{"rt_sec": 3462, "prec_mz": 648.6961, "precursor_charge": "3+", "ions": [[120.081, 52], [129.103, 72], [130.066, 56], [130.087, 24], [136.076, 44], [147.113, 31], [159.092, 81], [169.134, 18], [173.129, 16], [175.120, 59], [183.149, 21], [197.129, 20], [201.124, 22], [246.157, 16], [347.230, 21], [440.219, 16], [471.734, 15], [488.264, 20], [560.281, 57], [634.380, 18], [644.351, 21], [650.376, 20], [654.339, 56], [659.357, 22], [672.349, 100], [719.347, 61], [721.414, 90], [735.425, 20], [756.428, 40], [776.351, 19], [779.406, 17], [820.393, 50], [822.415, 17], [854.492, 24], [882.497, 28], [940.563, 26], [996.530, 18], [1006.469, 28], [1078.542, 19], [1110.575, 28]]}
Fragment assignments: 147.113 is y1 +K, 347.230 is y3 +TV, 634.380 is y6 +STV, 721.414 is y7 +S, 488.264 is b4, 672.349 is b6 +PS, 996.530 is b9 +PLN, 1110.575 is b10 +N, 129.103 is y1-H2O, 130.087 is y1-NH3, 654.339 is b6-H2O, 644.351 is a6, 120.081 is imm F
Call: RPFSPSPLNNISSTVTVK, 0.99
PTMs: none
Elemental formula: C86H142N24O27
Monoisotopic mass: 1943.0476 Da
Share of listed intensity explained: 40%
Source protein: Telomere-associated protein RIF1 (RIF1, Q5UIP0)
Location: 1233-1250
Observed mass: 1943.066 Da
Cleavage: one end was not made by the enzyme
Order not fixed by the main ion series: R1-S4, P5-S6, P7-N9, S13-V15, T16-V17

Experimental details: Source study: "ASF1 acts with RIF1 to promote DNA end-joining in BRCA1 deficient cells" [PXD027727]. The analysed material came from Homo sapiens. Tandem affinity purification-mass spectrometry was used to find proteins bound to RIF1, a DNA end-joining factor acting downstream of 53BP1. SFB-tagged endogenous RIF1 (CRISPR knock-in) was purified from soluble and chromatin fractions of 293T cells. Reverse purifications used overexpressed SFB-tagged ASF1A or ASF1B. Sample details: strain: HEK293T; material: cells; genotype: SFB tag knock-in at endogenous RIF1 N-terminus; treatment: bait: SFB-RIF1; extract: chromatin fraction, tandem affinity purification. The digest was prepared with trypsin. Instrument: Q Exactive HF; fragmentation: HCD.